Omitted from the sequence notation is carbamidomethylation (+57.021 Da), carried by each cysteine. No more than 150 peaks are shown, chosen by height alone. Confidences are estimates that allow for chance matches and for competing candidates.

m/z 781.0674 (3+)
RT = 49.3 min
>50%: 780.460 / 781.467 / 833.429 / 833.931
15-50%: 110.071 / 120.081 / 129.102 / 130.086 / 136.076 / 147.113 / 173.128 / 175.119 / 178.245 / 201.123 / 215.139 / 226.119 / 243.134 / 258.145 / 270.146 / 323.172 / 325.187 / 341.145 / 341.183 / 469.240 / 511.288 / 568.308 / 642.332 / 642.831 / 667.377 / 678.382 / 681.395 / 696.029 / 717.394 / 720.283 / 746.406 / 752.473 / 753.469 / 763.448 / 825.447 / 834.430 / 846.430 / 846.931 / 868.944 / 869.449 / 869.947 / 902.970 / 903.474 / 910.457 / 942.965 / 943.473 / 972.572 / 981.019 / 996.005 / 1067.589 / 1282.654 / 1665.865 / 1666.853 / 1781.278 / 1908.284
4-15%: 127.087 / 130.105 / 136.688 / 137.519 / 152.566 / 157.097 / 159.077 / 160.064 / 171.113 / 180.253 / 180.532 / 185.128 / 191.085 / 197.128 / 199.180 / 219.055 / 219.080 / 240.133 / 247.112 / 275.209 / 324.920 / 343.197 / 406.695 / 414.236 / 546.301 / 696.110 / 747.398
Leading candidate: LGSTVM[+15.9949]APDGDTINKFVGDFIK [90%]
Modifications: oxidation on M6
Calculated mass: 2340.1671 Da
Cleavages seen: 9 of 21
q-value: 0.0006
Observed mass: 2340.180 Da
Residues the ladder does not order: L1-G2, T4-M6, P8-I13, N14-K15, V17-G18, D19-I21
Annotation: 833.931: y15++ M+1 | 833.429: y15++ | 147.113: y1+ | 129.102: y1-H2O+ | 868.944: y16++ | 869.449: y16++ M+1 | 258.145: b3+ | 120.081: imm F | 825.447: y7+ | 834.430: y15++ M+2 | 678.382: y6+ | 869.947: y16++ M+2 | 1665.865: y15+ | 130.086: y1-NH3+ | 910.457: b18++ | 341.183: b4-H2O+ | 1067.589: y9+ | 341.145: int(APDG) | 240.133: b3-H2O+ | 171.113: b2+ | 130.105: y1-H2O+ M+1

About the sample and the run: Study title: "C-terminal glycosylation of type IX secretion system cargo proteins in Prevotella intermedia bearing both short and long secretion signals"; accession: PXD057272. This one is from Prevotella intermedia ATCC 25611 = DSM 20706. The sample: strain: ATCC 25611; medium: brain-heart infusion and tryptic soy broth with hemin, vitamin K and cysteine; time: 24 h growth. Cleavage enzyme: trypsin. These spectra were measured on Orbitrap Fusion Lumos.